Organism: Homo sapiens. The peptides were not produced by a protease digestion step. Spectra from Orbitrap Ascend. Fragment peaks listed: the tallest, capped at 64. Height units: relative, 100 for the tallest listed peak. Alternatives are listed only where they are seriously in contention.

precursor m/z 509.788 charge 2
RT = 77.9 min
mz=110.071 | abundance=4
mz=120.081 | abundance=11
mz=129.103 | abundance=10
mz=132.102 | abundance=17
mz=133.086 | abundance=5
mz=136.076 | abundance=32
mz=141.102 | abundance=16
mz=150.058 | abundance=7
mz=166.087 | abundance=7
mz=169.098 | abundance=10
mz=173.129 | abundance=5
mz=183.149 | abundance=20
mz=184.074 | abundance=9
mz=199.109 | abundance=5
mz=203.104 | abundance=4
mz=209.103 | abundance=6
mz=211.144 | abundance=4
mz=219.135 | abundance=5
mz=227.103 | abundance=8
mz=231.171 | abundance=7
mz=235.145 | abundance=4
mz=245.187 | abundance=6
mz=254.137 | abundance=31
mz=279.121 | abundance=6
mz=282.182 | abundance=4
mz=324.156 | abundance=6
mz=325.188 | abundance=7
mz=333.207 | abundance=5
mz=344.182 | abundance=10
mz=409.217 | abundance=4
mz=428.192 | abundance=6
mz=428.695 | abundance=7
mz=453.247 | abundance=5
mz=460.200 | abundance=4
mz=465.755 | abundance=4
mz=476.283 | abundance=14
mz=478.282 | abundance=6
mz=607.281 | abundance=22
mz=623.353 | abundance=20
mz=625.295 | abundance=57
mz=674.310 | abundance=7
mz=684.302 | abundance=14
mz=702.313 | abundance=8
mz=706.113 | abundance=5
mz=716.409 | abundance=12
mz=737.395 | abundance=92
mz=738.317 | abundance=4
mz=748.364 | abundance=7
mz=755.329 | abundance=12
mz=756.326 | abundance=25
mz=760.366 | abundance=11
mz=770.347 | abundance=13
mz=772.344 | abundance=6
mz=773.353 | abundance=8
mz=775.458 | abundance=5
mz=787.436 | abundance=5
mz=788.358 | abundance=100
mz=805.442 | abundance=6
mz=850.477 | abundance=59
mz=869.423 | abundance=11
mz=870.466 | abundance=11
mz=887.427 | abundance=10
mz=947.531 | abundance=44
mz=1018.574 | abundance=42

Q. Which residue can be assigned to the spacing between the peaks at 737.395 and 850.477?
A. The gap equals 113.082 and corresponds to leucine or isoleucine (L/I), which has a residue mass of 113.084.

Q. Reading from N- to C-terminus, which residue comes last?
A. Leucine or isoleucine, written L/I.

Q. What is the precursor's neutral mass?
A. First m/z − 1.00728, then × 2: 1017.561 Da.

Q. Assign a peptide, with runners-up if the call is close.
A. APINFTSRL
ID confidence: very strong

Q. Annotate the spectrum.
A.
120.081  imm F
132.102  y1
141.102  a2
169.098  b2
282.182  b3
325.188  internal-PIN
465.755  y8-NH3++
476.283  y4
623.353  y5
737.395  y6
850.477  y7
947.531  y8
1018.574  p

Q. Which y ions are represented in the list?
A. y1, y4, y5, y6, y7 and y8.

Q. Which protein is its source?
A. DDB1- and CUL4-associated factor 1 (DCAF1, Q9Y4B6), residues 1046 to 1054.